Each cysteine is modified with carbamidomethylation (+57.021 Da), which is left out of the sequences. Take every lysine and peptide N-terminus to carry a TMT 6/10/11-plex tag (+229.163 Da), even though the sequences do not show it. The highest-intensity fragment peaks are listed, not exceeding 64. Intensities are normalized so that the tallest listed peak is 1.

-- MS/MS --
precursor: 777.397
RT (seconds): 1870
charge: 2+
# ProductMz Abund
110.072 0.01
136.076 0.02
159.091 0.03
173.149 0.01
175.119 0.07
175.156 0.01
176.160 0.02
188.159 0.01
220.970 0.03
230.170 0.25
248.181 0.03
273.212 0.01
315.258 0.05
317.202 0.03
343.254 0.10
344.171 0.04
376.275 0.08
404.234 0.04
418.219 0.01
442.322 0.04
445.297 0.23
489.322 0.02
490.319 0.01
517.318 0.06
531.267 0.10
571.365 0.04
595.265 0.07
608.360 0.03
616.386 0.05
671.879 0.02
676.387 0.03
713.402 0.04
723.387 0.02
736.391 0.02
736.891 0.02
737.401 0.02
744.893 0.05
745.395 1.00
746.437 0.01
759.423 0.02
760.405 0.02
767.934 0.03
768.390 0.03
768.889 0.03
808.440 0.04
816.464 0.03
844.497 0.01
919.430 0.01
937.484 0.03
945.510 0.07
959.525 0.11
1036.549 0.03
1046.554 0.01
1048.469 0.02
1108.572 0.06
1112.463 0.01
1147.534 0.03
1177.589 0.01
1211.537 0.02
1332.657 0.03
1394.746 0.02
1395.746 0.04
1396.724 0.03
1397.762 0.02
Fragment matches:
mz,ion
175.119,y1 +R
595.265,y4 +SM[+15.9949]W
1112.463,y9
1211.537,y10 +V
343.254,b1 +L
442.322,b2 +V
571.365,b3 +E
844.497,b6 +TTA
959.525,b7 +D
1046.554,b8 +S
344.171,y2-NH3
531.267,y4-CH4SO
919.430,y8-CH4SO
1048.469,y9-CH4SO
1147.534,y10-CH4SO
315.258,a1
745.395,prec-CH4SO++
768.390,prec-H2O++
159.091,imm. W
230.170,whole tag
768.889,prec-H2O++ iso1
Likeliest peptide: LVETTADSM[+15.9949]WR 99%
Mods: oxidation on M9; Elemental formula: C64[13C]4H109N16[15N]O22S; Calculated monoisotopic mass: 1552.7758 Da; Explained intensity: 60%; Backbone bonds with an ion: 7 of 10; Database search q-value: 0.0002; Order not shown by the fragments: T4-A6, M9-W10

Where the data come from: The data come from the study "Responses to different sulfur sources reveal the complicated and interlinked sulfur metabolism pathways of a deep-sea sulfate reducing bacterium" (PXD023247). Biological source: Oceanidesulfovibrio marinus. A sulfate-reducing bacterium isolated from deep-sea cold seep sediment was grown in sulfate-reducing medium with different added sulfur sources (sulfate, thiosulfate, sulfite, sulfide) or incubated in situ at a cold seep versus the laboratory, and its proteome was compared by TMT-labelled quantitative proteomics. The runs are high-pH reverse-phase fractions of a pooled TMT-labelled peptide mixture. Sample details: run type: fraction series; strain: CS1; material: cells. The digesting enzyme was trypsin. Instrument = Q Exactive Plus; fragmentation = HCD.